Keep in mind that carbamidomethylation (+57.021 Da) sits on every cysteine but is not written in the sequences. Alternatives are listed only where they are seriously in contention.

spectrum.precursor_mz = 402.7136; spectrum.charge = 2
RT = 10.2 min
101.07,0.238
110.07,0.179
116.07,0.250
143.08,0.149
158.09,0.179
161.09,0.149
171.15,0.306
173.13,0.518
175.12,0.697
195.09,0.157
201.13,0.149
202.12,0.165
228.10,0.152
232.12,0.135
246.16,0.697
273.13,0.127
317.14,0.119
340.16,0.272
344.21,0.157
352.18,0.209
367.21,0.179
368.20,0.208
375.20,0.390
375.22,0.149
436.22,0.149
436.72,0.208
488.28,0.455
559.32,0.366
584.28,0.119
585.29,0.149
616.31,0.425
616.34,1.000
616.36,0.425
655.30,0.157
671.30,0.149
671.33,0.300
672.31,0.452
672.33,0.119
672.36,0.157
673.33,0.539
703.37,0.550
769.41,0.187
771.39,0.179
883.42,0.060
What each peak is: y(1)-NH3 (158.09), a(2) (161.09), y(1) (175.12), b(3)-H2O (228.10), y(2) (246.16), b(4) (317.14), y(7)^2 (352.18), y(3) (375.20), y(4) (488.28), y(5) (559.32), y(6) (616.34), y(7) (703.37)
Candidate peptides: {"TSGAIEAR": "99%"}
Mods: none
Monoisotopic mass: 803.4137 Da
Precursor error: -1.3 ppm
Matched intensity: 41%
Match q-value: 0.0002
Measured neutral mass: 803.413 Da
Stretches of unproven order: none

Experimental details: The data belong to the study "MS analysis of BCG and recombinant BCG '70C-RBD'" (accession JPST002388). Sample details: organism: Mycobacterium bovis BCG; medium: Sauton medium; extract: SDS-PAGE gel band, in-gel trypsin digest. For digestion, trypsin was used. The data come from TripleTOF 5600.